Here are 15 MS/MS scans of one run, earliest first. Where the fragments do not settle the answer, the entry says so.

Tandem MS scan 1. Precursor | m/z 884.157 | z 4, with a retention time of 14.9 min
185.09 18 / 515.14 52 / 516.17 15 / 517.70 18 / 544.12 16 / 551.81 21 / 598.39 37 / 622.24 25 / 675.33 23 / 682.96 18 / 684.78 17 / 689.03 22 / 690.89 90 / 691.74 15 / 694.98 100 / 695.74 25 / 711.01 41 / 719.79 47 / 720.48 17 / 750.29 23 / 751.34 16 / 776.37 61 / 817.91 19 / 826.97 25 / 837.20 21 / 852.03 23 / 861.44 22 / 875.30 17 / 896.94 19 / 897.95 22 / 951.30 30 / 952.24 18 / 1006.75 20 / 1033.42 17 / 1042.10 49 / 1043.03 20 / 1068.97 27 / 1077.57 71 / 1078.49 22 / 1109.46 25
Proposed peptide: ENRDPGHSGTSAASAITSASNAAPSSSANSGASTSATR (good)
Elemental formula: C137H225N49O61
Theoretical neutral mass: 3532.6011 Da
Bonds covered: 13 of 37
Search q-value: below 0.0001
Observed mass: 3532.599 Da
Order not shown by the fragments: E1-D4, P5-S14, A19-A22, P24-S26, S27-A28, G31-A32, S33-R38
Fragment annotation:
- 694.98: b22+++
- 690.89: y15++
- 1077.57: b23++
- 776.37: b16++
- 515.14: b4
- 1042.10: b22++
- 719.79: b15++
- 951.30: y10
- 1068.97: b23-NH3++ or b23-H2O++
- 826.97: b17++
- 1109.46: y12
- 622.24: y6
- 675.33: y7-H2O or b14-H2O++
- 750.29: y8
- 897.95: y20++
- 837.20: y9
- 896.94: b19-H2O++
- 952.24: y10 iso1
- 684.78: b14++
- 875.30: b8-H2O
- 516.17: b4 iso1

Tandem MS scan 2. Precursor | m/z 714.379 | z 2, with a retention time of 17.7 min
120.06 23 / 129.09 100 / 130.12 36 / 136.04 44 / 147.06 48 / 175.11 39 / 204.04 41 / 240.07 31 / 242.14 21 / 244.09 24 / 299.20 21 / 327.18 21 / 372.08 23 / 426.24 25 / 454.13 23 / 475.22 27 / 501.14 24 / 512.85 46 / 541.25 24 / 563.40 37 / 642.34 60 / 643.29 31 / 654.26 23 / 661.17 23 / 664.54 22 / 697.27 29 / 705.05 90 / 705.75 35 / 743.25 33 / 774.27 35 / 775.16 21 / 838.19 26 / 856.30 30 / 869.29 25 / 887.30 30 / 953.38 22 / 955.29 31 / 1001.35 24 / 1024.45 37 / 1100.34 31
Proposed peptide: GSSATHLLADASLGK (firm)
Elemental formula: C60H102N18O22
Theoretical neutral mass: 1426.7416 Da
Bonds covered: 8 of 14
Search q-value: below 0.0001
Observed mass: 1426.743 Da
Order not shown by the fragments: G1-S2, S3-A4, A9-D10, A11-G14
Fragment annotation:
- 129.09: y1-H2O
- 705.05: precursor-H2O++
- 642.34: y13++
- 147.06: y1
- 512.85: y10++ or b11++
- 204.04: y2 or a3
- 1024.45: y10
- 563.40: y11++
- 774.27: y8
- 887.30: y9
- 475.22: y5
- 541.25: b6
- 661.17: y7
- 654.26: b7
- 953.38: b10
- 775.16: y8 iso1
- 299.20: y3-H2O

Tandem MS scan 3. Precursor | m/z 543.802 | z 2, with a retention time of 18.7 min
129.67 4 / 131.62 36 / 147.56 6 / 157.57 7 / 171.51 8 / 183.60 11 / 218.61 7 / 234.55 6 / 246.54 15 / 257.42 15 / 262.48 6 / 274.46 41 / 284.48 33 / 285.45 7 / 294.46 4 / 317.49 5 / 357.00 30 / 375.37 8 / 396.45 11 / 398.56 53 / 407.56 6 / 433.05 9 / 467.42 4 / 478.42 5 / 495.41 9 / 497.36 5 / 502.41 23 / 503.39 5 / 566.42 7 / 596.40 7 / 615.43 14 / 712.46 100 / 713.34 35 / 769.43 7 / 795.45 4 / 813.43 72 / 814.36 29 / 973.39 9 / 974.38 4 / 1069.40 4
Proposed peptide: LC[Carbamidomethyl]TPLGQVAK (firm)
Elemental formula: C47H83N13O14S
Theoretical neutral mass: 1085.5903 Da
Bonds covered: 6 of 9
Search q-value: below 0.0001
Observed mass: 1085.589 Da
Order not shown by the fragments: G6-Q7, V8-K10
Fragment annotation:
- 712.46: y7
- 813.43: y8
- 398.56: y8-H2O++
- 274.46: b2
- 713.34: y7 iso1
- 357.00: y7++
- 814.36: y8 iso1
- 502.41: y5
- 615.43: y6
- 973.39: y9
- 375.37: b3
- 407.56: y8++
- 478.42: y9-H2O++
- 317.49: y3
- 503.39: y5 iso1
- 795.45: y8-H2O
- 974.38: y9 iso1

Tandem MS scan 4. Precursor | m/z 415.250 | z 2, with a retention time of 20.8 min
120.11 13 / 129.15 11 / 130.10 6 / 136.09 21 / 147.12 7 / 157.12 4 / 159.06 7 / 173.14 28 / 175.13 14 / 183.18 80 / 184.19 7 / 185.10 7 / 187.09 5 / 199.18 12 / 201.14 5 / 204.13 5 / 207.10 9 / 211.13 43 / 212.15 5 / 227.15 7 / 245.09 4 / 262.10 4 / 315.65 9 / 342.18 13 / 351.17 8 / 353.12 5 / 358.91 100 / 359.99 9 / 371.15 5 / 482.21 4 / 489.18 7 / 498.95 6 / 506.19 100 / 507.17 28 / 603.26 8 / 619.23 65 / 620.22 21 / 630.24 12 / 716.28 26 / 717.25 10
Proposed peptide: LPIFPSR (firm)
Elemental formula: C40H64N10O9
Theoretical neutral mass: 828.4858 Da
Bonds covered: 5 of 6
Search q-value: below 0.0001
Observed mass: 828.485 Da
Order not shown by the fragments: F4-P5
Fragment annotation:
- 506.19: y4
- 358.91: y6++ or y3
- 183.18: a2
- 619.23: y5
- 211.13: b2
- 507.17: y4 iso1
- 716.28: y6
- 620.22: y5 iso1
- 175.13: y1
- 120.11: immonium F
- 342.18: y3-NH3
- 717.25: y6 iso1
- 489.18: y4-NH3
- 157.12: y1-H2O
- 262.10: y2

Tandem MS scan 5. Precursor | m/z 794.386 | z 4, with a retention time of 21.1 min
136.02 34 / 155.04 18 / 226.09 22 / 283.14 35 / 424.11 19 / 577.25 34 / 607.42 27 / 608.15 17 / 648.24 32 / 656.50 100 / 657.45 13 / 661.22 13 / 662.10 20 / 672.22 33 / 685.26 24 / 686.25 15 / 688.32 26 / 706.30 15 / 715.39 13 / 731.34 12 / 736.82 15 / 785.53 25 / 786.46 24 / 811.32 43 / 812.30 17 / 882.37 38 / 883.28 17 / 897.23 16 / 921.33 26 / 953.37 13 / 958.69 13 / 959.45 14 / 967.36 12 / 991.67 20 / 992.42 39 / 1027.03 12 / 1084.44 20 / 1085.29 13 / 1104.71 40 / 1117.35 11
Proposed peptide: QQLAMLPGQPGAPSGSGSAQPPPGQQMHYTR (tentative)
Observed mass: 3173.515 Da
Fragment annotation:
- 656.50: y11++
- 1104.71: y22++
- 992.42: y19++
- 136.02: immonium Y
- 685.26: b6
- 736.82: y22+++
- 967.36: b9
- 1117.35: y9

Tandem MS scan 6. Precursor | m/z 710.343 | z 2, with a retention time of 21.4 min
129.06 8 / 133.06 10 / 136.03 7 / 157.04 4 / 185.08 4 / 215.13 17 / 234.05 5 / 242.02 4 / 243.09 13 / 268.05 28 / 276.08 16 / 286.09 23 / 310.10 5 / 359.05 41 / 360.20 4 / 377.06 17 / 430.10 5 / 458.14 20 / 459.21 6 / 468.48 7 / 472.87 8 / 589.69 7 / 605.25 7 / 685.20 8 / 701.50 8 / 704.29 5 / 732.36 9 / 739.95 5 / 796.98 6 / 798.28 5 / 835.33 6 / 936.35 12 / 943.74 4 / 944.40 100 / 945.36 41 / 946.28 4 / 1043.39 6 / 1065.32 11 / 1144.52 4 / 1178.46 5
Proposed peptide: DC[Carbamidomethyl]TVPDASSNLLK (good)
Elemental formula: C58H98N16O23S
Theoretical neutral mass: 1418.6711 Da
Bonds covered: 4 of 12
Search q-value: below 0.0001
Observed mass: 1418.671 Da
Order not shown by the fragments: D1-C2, P5-D6, A7-K13
Fragment annotation:
- 944.40: y9
- 359.05: b3-H2O
- 945.36: y9 iso1
- 458.14: b4-H2O
- 377.06: b3
- 276.08: b2
- 243.09: y2-NH3
- 732.36: y7
- 472.87: y9++
- 129.06: y1-H2O
- 701.50: precursor-H2O++
- 1043.39: y10
- 459.21: b4-H2O iso1
- 1144.52: y11
- 360.20: b3-H2O iso1
- 242.02: y2-H2O

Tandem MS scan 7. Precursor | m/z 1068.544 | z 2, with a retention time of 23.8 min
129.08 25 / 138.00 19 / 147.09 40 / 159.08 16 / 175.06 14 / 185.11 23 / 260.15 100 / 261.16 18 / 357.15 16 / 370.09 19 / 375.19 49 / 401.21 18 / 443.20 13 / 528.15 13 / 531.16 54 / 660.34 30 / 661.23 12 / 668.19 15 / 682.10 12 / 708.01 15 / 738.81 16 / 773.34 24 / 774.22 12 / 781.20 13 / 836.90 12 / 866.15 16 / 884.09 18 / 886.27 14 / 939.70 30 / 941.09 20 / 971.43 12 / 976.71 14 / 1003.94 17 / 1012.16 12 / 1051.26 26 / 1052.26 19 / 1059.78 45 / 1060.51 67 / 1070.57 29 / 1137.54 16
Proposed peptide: IAANWQNSNHNLLEGVDIK (firm)
Elemental formula: C93H146N28O30
Theoretical neutral mass: 2135.0760 Da
Bonds covered: 11 of 18
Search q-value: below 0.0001
Observed mass: 2135.073 Da
Order not shown by the fragments: W5-N9, H10-L12, G15-V16
Fragment annotation:
- 260.15: y2
- 1060.51: precursor-NH3++
- 531.16: y5
- 375.19: y3
- 1059.78: precursor-H2O++
- 147.09: y1
- 660.34: y6
- 129.08: y1-H2O
- 773.34: y7
- 185.11: b2
- 941.09: y16++
- 370.09: b4
- 884.09: y15++
- 1137.54: y10
- 738.81: b13++
- 357.15: y3-H2O
- 159.08: immonium W
- 976.71: y17++
- 528.15: a5
- 661.23: y6 iso1
- 774.22: y7 iso1
- 1012.16: y18++
- 971.43: a9

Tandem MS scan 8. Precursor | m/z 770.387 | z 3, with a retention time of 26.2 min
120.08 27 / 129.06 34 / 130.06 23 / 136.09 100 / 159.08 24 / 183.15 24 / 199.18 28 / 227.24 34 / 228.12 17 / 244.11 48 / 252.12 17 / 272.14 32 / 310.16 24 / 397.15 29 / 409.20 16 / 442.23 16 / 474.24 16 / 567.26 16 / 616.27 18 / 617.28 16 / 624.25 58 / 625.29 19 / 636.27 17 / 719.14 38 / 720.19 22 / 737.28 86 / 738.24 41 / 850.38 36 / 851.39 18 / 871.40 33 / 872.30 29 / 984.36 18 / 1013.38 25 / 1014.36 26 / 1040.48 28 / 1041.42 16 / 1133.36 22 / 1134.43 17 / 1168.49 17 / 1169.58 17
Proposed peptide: HNPSEATPIADYYIIGGTVYK (firm)
Elemental formula: C106H157N25O33
Theoretical neutral mass: 2308.1376 Da
Bonds covered: 10 of 20
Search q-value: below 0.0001
Observed mass: 2308.139 Da
Order not shown by the fragments: H1-N2, P3-A6, T7-I9, A10-D11, G17-T18, Y20-K21
Fragment annotation:
- 136.09: immonium Y
- 737.28: y7 or b7
- 624.25: y6
- 719.14: b7-H2O
- 850.38: y8
- 129.06: y1-H2O
- 1013.38: y9
- 310.16: y2
- 1133.36: b11
- 720.19: b7-H2O iso1
- 625.29: y6 iso1
- 851.39: y8 iso1
- 636.27: b6
- 1134.43: b11 iso1
- 252.12: b2
- 409.20: y3
- 567.26: y5
- 474.24: b9++

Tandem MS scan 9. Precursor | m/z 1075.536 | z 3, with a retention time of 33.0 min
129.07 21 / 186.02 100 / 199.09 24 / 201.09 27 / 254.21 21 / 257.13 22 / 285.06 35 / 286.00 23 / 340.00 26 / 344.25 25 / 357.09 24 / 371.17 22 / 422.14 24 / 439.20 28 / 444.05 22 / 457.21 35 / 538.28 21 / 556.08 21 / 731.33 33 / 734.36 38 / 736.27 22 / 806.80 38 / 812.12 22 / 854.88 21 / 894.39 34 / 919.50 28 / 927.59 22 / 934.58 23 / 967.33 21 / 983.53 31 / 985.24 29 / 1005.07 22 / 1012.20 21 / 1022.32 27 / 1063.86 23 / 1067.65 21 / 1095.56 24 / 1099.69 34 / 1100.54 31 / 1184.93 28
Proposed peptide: GQVTAVADDGIFVDVDGVPESMKYPFVNVR (good)
Elemental formula: C144H222N36O46S
Theoretical neutral mass: 3223.5860 Da
Bonds covered: 9 of 29
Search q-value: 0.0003
Observed mass: 3223.586 Da
Order not shown by the fragments: G1-Q2, T4-A5, V6-D9, G10-I11, F12-D16, G17-V18, P19-K23, P25-R30
Fragment annotation:
- 186.02: b2
- 734.36: y12++
- 285.06: b3
- 457.21: b5
- 894.39: y7
- 1099.69: y19++
- 731.33: y6
- 1184.93: y21++
- 439.20: b5-H2O
- 812.12: y14++
- 371.17: y3-NH3
- 257.13: a3 or y2-NH3
- 538.28: b6-H2O

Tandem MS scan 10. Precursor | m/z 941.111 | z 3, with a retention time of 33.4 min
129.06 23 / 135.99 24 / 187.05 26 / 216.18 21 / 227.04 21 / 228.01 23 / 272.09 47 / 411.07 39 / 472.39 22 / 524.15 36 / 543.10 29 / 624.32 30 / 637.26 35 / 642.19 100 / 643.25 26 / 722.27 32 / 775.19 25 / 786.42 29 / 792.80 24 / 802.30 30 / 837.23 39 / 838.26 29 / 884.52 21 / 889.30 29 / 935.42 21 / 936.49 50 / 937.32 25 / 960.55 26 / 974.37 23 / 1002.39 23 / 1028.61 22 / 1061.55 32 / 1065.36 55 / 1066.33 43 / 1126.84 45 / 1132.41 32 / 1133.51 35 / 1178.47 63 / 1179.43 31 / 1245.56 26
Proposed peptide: QSDPDVPSTSAAMENIIEVDYSSLPR (good)
Elemental formula: C119H189N31O46S
Theoretical neutral mass: 2820.3124 Da
Bonds covered: 10 of 25
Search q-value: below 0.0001
Observed mass: 2820.311 Da
Order not shown by the fragments: Q1-D5, P7-I16, S23-L24, P25-R26
Fragment annotation:
- 642.19: b6
- 1178.47: y10
- 1065.36: y9
- 936.49: y8
- 272.09: y2
- 1066.33: y9 iso1
- 837.23: y7
- 411.07: b4-NH3
- 1132.41: b21++
- 722.27: y6
- 1179.43: y10 iso1
- 543.10: b5
- 643.25: b6 iso1
- 937.32: y8 iso1
- 135.99: immonium Y
- 472.39: y4

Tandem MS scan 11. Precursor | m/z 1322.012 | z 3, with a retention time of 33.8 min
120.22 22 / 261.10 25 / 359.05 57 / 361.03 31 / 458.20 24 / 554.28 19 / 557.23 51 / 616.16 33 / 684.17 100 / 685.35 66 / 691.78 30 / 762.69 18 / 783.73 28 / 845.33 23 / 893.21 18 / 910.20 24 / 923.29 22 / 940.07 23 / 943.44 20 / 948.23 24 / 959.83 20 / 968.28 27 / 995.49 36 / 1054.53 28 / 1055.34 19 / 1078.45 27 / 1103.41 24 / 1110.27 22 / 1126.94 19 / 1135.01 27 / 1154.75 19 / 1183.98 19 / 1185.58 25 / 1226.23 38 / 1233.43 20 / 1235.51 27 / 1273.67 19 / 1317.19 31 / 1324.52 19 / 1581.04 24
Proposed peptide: FIVSDTAAHIVNTWRPSTQNMAHVMNAMLIVGVPSR (good)
Elemental formula: C174H279N51O49S3
Theoretical neutral mass: 3963.0070 Da
Bonds covered: 10 of 35
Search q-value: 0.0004
Observed mass: 3963.014 Da
Order not shown by the fragments: F1-I2, V3-D5, T6-V11, N12-R15, S17-M21, H23-V24, M25-G32, P34-R36
Fragment annotation:
- 359.05: y3
- 1135.01: y31+++
- 1235.51: y34+++
- 1078.45: y20++
- 261.10: b2
- 1185.58: b21++
- 458.20: y4
- 1154.75: b11
- 1126.94: y21++
- 893.21: b24+++
- 762.69: y14++

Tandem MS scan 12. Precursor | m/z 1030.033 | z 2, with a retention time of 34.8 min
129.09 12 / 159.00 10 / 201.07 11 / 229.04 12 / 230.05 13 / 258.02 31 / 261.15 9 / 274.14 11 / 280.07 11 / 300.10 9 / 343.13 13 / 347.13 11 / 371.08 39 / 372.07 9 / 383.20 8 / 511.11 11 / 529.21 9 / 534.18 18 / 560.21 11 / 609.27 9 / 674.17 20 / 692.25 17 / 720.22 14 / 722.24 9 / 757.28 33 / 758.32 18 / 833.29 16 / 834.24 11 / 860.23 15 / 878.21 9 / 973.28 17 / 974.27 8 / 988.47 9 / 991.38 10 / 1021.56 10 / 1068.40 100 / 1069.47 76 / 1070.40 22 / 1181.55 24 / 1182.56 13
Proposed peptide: GTPC[Carbamidomethyl]IYWLPLTPEAIAEK (good)
Elemental formula: C96H147N21O27S
Theoretical neutral mass: 2058.0496 Da
Bonds covered: 6 of 17
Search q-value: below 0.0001
Observed mass: 2058.051 Da
Order not shown by the fragments: G1-I5, P9-T11, P12-I15, A16-K18
Fragment annotation:
- 1068.40: y10
- 1069.47: y10 iso1
- 757.28: y7
- 258.02: y2-H2O
- 1181.55: y11
- 674.17: b6-H2O
- 758.32: y7 iso1
- 692.25: b6
- 973.28: b8-H2O
- 860.23: b7-H2O
- 1182.56: y11 iso1
- 129.09: y1-H2O
- 347.13: y3
- 511.11: b5-H2O
- 991.38: b8
- 878.21: b7
- 529.21: b5
- 974.27: b8-H2O iso1

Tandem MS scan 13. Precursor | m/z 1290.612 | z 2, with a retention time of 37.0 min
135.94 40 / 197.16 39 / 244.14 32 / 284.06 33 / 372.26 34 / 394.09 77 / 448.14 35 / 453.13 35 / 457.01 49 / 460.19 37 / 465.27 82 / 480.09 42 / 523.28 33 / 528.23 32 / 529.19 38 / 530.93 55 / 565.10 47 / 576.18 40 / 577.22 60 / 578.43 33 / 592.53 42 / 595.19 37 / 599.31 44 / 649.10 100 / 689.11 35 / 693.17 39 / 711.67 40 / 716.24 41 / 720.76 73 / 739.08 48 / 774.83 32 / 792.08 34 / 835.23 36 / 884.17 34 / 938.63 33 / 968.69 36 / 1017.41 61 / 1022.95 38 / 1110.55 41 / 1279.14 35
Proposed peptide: TDYTEELFSISNYPLSAAIAC[Carbamidomethyl]SK (good)
Elemental formula: C114H174N26O40S
Theoretical neutral mass: 2579.2101 Da
Bonds covered: 5 of 22
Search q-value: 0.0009
Observed mass: 2579.209 Da
Order not shown by the fragments: T1-E6, L7-Y13, P14-A17, A18-I19, C21-K23
Fragment annotation:
- 649.10: y6
- 465.27: y4
- 394.09: y3
- 1017.41: y10
- 739.08: b6
- 135.94: immonium Y

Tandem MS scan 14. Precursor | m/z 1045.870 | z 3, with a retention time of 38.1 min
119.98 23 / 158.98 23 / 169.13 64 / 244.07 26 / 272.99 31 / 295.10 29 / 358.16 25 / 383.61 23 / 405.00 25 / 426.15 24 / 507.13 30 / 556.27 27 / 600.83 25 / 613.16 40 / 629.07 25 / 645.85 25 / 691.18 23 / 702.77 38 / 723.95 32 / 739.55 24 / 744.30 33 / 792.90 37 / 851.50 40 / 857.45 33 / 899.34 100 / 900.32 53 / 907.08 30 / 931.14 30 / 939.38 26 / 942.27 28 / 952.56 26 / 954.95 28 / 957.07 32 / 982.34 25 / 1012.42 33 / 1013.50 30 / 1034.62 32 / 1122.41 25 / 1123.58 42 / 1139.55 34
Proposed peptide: DLVPHGDETSASYDEPVVIVIGAFAHGVLK (good)
Elemental formula: C142H219N35O45
Theoretical neutral mass: 3134.5924 Da
Bonds covered: 8 of 29
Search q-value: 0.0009
Observed mass: 3134.588 Da
Order not shown by the fragments: D1-A11, S12-D14, E15-P16, G22-K30
Fragment annotation:
- 899.34: y9
- 900.32: y9 iso1
- 613.16: y12++
- 1012.42: y10
- 744.30: b14++
- 857.45: b16++
- 907.08: b17++
- 954.95: y18-H2O++
- 556.27: y11++
- 1122.41: b11
- 119.98: immonium F

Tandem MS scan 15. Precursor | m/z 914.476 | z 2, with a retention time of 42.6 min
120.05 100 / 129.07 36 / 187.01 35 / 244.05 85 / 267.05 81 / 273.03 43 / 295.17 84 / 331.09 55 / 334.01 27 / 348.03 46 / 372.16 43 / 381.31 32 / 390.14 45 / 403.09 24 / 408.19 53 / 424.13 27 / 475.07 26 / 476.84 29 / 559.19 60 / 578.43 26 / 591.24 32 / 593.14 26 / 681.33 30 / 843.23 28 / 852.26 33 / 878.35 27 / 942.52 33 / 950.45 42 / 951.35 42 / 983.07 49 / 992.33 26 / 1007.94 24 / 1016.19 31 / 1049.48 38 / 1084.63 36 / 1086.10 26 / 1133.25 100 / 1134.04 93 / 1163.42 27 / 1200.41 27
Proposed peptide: FFLEELVDYIEVSPK (firm)
Elemental formula: C88H130N16O26
Theoretical neutral mass: 1826.9342 Da
Bonds covered: 7 of 14
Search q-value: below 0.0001
Observed mass: 1826.937 Da
Order not shown by the fragments: E4-L6, D8-I10, E11-V12, P14-K15
Fragment annotation:
- 244.05: y2
- 295.17: b2
- 267.05: a2
- 559.19: y5
- 331.09: y3
- 408.19: b3
- 390.14: b3-H2O
- 950.45: y8
- 1049.48: y9
- 129.07: y1-H2O
- 878.35: b7

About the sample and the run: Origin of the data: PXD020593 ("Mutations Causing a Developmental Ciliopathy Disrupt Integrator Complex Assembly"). Species in the dataset: Drosophila melanogaster and Homo sapiens. The study identifies INTS13 germline variants in families with an oral-facial-digital ciliopathy and tests how they affect Integrator complex assembly. These runs are affinity pull-downs from nuclear extracts of S2 cells expressing tagged wild-type INTS13, the two patient-derived INTS13 variants, or INTS15, compared with control pull-downs, to identify co-purifying Integrator subunits. Conditions of this sample: strain: S2. The digesting enzyme was trypsin. Mass spectrometer used: Orbitrap Fusion. Fragment m/z values are accurate only to about 0.5.